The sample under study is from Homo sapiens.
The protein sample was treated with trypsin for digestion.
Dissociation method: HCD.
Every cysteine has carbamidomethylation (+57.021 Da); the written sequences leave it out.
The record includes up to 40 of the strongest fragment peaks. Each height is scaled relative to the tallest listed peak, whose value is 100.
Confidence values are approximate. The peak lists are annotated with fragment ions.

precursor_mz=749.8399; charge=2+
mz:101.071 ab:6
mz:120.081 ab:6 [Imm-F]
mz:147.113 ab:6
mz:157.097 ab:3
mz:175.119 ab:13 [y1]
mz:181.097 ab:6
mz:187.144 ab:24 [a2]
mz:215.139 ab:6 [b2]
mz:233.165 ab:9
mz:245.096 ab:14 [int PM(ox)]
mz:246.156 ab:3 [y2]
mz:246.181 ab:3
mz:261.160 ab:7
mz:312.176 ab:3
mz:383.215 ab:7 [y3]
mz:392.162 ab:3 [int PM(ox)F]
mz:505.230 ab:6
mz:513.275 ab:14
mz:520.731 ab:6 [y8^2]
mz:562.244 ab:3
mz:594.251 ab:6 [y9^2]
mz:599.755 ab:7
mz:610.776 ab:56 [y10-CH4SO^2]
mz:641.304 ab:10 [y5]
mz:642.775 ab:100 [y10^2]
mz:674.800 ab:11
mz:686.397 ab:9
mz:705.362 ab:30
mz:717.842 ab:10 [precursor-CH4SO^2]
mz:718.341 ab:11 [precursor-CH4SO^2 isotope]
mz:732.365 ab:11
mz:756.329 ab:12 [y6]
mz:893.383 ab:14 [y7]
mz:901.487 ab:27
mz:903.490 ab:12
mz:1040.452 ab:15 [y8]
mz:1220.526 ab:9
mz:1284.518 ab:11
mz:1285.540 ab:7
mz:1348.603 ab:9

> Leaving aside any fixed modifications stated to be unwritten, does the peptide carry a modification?
Reportable modification: yes; oxidation on M4.

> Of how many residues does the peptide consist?
Its length is 12 residues.

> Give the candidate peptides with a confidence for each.
TLPM(ox)FHDEEHAR (99%)